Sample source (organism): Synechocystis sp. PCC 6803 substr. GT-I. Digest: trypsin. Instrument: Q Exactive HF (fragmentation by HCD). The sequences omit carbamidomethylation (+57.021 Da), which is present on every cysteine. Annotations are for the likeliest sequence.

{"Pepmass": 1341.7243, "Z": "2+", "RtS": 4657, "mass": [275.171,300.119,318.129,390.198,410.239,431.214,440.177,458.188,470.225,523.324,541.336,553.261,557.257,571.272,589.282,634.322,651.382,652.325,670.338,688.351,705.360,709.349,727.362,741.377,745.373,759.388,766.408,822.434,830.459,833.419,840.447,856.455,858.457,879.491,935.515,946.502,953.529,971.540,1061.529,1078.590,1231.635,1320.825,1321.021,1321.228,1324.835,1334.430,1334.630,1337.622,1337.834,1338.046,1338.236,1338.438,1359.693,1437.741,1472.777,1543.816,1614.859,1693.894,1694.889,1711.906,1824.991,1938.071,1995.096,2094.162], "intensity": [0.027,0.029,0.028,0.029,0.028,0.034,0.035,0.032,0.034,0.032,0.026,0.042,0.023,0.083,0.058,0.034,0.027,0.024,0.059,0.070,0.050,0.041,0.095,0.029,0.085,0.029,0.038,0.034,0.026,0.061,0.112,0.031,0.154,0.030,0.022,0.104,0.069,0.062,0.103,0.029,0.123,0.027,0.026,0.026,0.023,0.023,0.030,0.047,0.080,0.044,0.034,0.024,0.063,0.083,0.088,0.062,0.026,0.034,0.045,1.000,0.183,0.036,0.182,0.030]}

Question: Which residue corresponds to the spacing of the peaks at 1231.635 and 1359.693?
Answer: The gap comes to 128.058. The residue that fits is glutamine (Q), residue mass 128.059.

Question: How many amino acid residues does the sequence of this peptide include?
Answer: Number of residues: 27.

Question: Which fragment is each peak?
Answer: {"y3": 275.171, "b3-H2O": 300.119, "b3": 318.129, "y4": 390.198, "b4": 431.214, "b6-H2O": 571.272, "b6": 589.282, "y6": 634.322, "b7-H2O": 670.338, "b7": 688.351, "y7": 705.360, "b8-H2O": 727.362, "b8": 745.373, "a9": 830.459, "y8": 833.419, "b9-H2O": 840.447, "y17++": 856.455, "b9": 858.457, "y9": 946.502, "b10-H2O": 953.529, "b10": 971.540, "y10": 1061.529, "y12": 1231.635, "y13": 1359.693, "y14": 1472.777, "y15": 1543.816, "y16": 1614.859, "y17-H2O": 1693.894, "y17-NH3": 1694.889, "y17": 1711.906, "y18": 1824.991, "y19": 1938.071, "y20": 1995.096, "y21": 2094.162}

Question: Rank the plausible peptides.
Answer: TSELSAVGLLPAALQGIDIQAMLDGAK
Confidence in the match: 0.99

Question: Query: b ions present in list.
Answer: b3, b4, b6, b7, b8, b9 and b10.

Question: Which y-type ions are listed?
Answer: y3, y4, y6, y7, y8, y9, y10, y12, y13, y14, y15, y16, y17, y18, y19, y20 and y21.

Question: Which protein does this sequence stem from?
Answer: Glucose-6-phosphate isomerase (pgi, P52983), residues 241 to 267.